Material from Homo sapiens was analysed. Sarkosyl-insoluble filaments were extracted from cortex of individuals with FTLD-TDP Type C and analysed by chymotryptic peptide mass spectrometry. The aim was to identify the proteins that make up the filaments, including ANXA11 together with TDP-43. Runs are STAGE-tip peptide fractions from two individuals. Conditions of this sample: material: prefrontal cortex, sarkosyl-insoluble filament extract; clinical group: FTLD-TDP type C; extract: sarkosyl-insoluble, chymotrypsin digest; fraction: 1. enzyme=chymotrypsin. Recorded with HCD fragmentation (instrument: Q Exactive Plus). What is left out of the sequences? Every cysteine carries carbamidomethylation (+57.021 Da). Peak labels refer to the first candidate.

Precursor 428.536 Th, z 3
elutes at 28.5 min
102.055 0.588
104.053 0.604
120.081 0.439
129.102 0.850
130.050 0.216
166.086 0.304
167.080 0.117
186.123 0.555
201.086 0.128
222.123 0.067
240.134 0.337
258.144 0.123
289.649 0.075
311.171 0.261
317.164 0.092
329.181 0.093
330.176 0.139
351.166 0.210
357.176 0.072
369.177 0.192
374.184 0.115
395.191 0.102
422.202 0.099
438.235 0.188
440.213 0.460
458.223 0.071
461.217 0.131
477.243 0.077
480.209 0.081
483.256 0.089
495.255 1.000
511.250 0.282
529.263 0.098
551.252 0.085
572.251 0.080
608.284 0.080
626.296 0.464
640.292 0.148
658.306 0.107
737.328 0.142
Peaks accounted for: 166.09 (y1 +F); 438.24 (y4 +KGS); 495.26 (y5 +G); 626.30 (y6 +M); 258.14 (b2 +EK); 458.22 (b4 +EA); 529.26 (b5 +A); 658.31 (b6 +E); 477.24 (y5-18); 608.28 (y6-18); 737.33 (y7-18); 240.13 (b2-18); 369.18 (b3-18); 440.21 (b4-18); 511.25 (b5-18); 640.29 (b6-18); 551.25 (b11-17^2); 102.06 (a1); 186.12 (int(GK)); 201.09 (int(EA)); 311.17 (int(KEA-18)); 317.16 (int(MGK)); 329.18 (int(KEA)); 330.18 (int(GKGS)); 374.18 (int(MGKG)); 104.05 (M immonium); 120.08 (F immonium)
Top candidate: EKEAAEMGKGSF, very high
PTMs: none | Formula: C54H86N14O20S | Monoisotopic mass: 1282.5864 Da | Share of listed intensity explained: 77% | Cleavages seen: 7 of 11 | Observed mass: 1282.586 Da